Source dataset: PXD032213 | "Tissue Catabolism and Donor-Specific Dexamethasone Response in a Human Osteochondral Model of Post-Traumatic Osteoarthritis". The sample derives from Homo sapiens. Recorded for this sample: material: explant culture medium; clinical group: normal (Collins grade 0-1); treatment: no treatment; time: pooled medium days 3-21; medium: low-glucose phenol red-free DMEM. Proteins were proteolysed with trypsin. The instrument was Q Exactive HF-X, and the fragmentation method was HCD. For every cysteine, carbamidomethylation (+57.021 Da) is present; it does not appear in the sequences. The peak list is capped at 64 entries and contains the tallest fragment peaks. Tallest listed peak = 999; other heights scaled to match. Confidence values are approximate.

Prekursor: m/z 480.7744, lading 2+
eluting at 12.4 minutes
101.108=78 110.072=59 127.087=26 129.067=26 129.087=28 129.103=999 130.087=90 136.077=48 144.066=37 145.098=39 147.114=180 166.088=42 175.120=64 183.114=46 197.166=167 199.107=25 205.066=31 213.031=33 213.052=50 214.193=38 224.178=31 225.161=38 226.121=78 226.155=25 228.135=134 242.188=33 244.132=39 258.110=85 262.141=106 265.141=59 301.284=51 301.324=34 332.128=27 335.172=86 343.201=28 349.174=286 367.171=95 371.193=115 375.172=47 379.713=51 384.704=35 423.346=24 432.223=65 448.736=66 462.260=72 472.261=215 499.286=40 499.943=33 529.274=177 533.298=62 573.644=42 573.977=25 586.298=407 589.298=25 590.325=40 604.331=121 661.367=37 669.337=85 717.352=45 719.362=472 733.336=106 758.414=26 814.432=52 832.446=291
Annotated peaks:
  147.114 y1
  262.141 y2
  349.174 y3
  462.260 y4
  533.298 y5
  604.331 y6
  719.362 y7
  832.446 y8
  242.188 b2
  499.286 b5
  814.432 b8
  129.103 y1-H2O
  130.087 y1-NH3
  244.132 y2-H2O
  224.178 b2-H2O
  225.161 b2-NH3
  101.108 a1
  214.193 a2
  472.261 precursor-NH3^2
  258.110 int(DAA)
  343.201 int(AAIS)
  371.193 int(IDAA)
What it could be: {"KIDAAISDK": "very high, 99%"}
Calculated monoisotopic mass: 959.5288 Da
Error: +5.7 ppm
Share of listed intensity explained: 57%
Cleavages seen: 8 of 8
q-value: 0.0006
Source protein: Stromelysin-1 (MMP3, P08254)
Residues the ladder does not order: none